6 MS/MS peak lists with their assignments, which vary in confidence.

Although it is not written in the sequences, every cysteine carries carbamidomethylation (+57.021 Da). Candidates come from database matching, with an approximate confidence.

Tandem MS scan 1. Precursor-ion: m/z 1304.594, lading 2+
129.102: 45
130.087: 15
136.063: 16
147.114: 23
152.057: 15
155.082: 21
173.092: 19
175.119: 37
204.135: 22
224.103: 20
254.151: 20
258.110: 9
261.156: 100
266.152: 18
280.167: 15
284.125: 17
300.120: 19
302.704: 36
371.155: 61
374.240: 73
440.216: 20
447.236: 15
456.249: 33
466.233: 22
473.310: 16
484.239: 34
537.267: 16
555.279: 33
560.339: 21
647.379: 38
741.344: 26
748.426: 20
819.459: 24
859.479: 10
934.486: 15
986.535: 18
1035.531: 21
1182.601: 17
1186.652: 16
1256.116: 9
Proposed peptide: ATESIAGESVANS[Phospho]EFTDATSSVIGGK [toss-up, 40%]; or ATES[Phospho]IAGESVANSEFTDATSSVIGGK [long shot, 25%]; or ATESIAGES[Phospho]VANSEFTDATSSVIGGK [long shot, 15%]; or AT[Phospho]ESIAGESVANSEFTDATSSVIGGK [long shot, 5%]
The fragments leave the site open.
Protein match: Regulator of nonsense transcripts 1 homolog (2E4.130, Q9HEH1)
Peak assignments, assuming the first:
| m/z | ion |
|---|---|
| 147.114 | y1 +K |
| 204.135 | y2 +G |
| 261.156 | y3 +G |
| 374.240 | y4 +I |
| 473.310 | y5 +V |
| 560.339 | y6 +S |
| 647.379 | y7 +S |
| 748.426 | y8 +T |
| 819.459 | y9 +A |
| 934.486 | y10 +D |
| 1035.531 | y11 +T |
| 1182.601 | y12 +F |
| 173.092 | b2 +AT |
| 129.102 | y1-H2O |
| 130.087 | y1-NH3 |
| 155.082 | b2-H2O |
| 284.125 | b3-H2O |
| 371.155 | b4-H2O |
| 484.239 | b5-H2O |
| 555.279 | b6-H2O |
| 741.344 | b8-H2O |
| 258.110 | internal AGE |

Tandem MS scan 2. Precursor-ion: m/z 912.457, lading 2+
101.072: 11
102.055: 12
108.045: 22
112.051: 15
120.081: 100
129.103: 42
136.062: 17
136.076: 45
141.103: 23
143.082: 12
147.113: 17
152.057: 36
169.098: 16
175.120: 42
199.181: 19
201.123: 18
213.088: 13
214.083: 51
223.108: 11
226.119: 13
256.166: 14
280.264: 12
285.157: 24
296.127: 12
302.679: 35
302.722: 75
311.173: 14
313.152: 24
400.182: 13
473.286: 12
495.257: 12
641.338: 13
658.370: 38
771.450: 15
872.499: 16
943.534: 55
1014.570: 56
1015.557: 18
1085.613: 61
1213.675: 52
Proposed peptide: SGSVS[Phospho]LQAAATLNAGLQR [toss-up, 40%]; or SGS[Phospho]VSLQAAATLNAGLQR [long shot, 35%]; or S[Phospho]GSVSLQAAATLNAGLQR [long shot, 25%]
The fragments leave the site open.
Protein match: Uncharacterized protein (NCU08695, Q7S855)
Peak assignments, assuming the first:
| m/z | ion |
|---|---|
| 175.120 | y1 +R |
| 473.286 | y4 +GLQ |
| 658.370 | y6 +NA |
| 771.450 | y7 +L |
| 872.499 | y8 +T |
| 943.534 | y9 +A |
| 1014.570 | y10 +A |
| 1085.613 | y11 +A |
| 1213.675 | y12 +Q |
| 214.083 | b3-H2O |
| 313.152 | b4-H2O |
| 400.182 | b5-H3PO4 |
| 641.338 | b7-H3PO4 |
| 143.082 | internal AA |
| 101.072 | imm Q |

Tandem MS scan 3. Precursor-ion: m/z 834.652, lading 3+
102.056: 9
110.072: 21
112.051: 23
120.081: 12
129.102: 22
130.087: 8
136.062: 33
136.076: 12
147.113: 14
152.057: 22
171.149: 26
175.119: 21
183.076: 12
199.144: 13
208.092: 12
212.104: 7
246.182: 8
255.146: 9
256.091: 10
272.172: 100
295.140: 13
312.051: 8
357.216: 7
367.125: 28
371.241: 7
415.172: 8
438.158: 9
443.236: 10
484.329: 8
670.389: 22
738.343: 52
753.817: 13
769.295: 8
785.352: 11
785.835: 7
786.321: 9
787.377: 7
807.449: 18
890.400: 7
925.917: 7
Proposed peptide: EAS[Phospho]DAAT[Phospho]DDETDDQAHGELVPR [toss-up, 50%]; or EAS[Phospho]DAATDDET[Phospho]DDQAHGELVPR [toss-up, 40%]
The fragments leave the site open.
Protein match: Sorting nexin-41 (vsp-6, Q7SB54)
Peak assignments, assuming the first:
| m/z | ion |
|---|---|
| 175.119 | y1 +R |
| 272.172 | y2 +P |
| 371.241 | y3 +V |
| 484.329 | y4 +L |
| 670.389 | y6 +GE |
| 807.449 | y7 +H |
| 255.146 | y2-NH3 |
| 890.400 | y16-H3PO4++ |
| 925.917 | y17-H3PO4++ |
| 183.076 | b2-H2O |
| 102.056 | a1 |
| 110.072 | imm H |

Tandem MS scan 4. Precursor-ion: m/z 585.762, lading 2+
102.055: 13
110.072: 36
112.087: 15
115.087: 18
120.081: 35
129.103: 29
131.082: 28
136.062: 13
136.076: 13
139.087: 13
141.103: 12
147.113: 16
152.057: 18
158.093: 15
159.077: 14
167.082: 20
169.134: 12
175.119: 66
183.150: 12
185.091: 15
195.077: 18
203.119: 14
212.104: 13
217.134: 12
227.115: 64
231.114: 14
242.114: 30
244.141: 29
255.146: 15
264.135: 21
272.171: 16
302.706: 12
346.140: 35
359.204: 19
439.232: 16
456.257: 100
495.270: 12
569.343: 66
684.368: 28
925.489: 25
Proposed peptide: SAT[Phospho]FDLPPSR [very likely, 95%]
Modified residues: phosphorylation on T3; Share of listed intensity explained: 51%; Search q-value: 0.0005; Protein match: Exocyst complex component Sec3 (NCU09869, V5IM27); Residues whose order the peaks leave open: S1-A2, T3-F4, P8-S9
Peak assignments:
| m/z | ion |
|---|---|
| 175.119 | y1 +R |
| 359.204 | y3 +PS |
| 456.257 | y4 +P |
| 569.343 | y5 +L |
| 684.368 | y6 +D |
| 159.077 | b2 +SA |
| 158.093 | y1-NH3 |
| 244.141 | y2-H2O |
| 439.232 | y4-NH3 |
| 242.114 | b3-H3PO4 |
| 131.082 | a2 |
| 167.082 | internal PS-H2O |
| 185.091 | internal PS |
| 112.087 | imm R-NH3 |
| 120.081 | imm F |

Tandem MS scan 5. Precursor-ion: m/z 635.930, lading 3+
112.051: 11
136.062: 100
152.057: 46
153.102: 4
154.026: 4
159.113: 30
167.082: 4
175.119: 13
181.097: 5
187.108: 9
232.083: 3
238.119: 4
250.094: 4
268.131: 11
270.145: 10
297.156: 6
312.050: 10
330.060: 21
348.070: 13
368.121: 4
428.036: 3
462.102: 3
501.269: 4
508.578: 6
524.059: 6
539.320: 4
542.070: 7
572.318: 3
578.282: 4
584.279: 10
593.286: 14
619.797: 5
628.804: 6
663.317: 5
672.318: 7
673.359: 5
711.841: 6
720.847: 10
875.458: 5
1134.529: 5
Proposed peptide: SVT[Phospho]PSAPS[Phospho]SVTNGDRDR [toss-up, 40%]; or SVT[Phospho]PSAPSS[Phospho]VTNGDRDR [long shot, 30%]; or SVT[Phospho]PSAPSSVT[Phospho]NGDRDR [long shot, 20%]; or other [long shot, 10%]
The fragments leave the site open.
Protein match: Branchpoint-bridging protein (bbp-1, Q8NIW7)
Peak assignments, assuming the first:
| m/z | ion |
|---|---|
| 175.119 | y1 +R |
| 187.108 | b2 +SV |
| 368.121 | b3 +T[Phospho] |
| 593.286 | y11-H3PO4++ |
| 628.804 | y12-H3PO4++ |
| 672.318 | y13-H3PO4++ |
| 720.847 | y14-H3PO4++ |
| 270.145 | b3-H3PO4 |
| 159.113 | a2 |

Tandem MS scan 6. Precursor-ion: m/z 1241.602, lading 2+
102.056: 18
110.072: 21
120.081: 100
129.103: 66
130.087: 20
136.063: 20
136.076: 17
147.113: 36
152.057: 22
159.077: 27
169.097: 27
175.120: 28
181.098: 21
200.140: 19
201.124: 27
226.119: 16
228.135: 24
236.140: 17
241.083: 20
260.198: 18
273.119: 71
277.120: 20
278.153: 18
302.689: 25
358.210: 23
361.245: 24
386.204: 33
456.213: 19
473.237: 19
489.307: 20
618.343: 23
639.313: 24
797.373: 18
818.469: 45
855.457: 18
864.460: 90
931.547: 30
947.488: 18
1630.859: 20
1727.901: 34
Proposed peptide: SANLSTT[Phospho]PPTGSEEVLSLEQTIK [likely, 75%]; or SANLST[Phospho]TPPTGSEEVLSLEQTIK [long shot, 20%]
The fragments leave the site open.
Protein match: Uncharacterized protein (NCU08632, Q7SFI9)
Peak assignments, assuming the first:
| m/z | ion |
|---|---|
| 147.113 | y1 +K |
| 260.198 | y2 +I |
| 361.245 | y3 +T |
| 489.307 | y4 +Q |
| 618.343 | y5 +E |
| 818.469 | y7 +SL |
| 931.547 | y8 +L |
| 1630.859 | y15 |
| 1727.901 | y16 +P |
| 864.460 | y16++ |
| 159.077 | b2 +SA |
| 273.119 | b3 +N |
| 386.204 | b4 +L |
| 473.237 | b5 +S |
| 129.103 | y1-H2O |
| 130.087 | y1-NH3 |
| 855.457 | y16-H2O++ |
| 456.213 | b5-NH3 |
| 358.210 | a4 |
| 200.140 | internal NL-CO |
| 201.124 | internal LS |
| 228.135 | internal NL |
| 102.056 | imm E |

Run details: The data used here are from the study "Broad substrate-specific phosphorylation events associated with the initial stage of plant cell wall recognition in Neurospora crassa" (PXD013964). The biological material was derived from Neurospora crassa. Digestion was done with trypsin. Mass spectrometer: Q Exactive.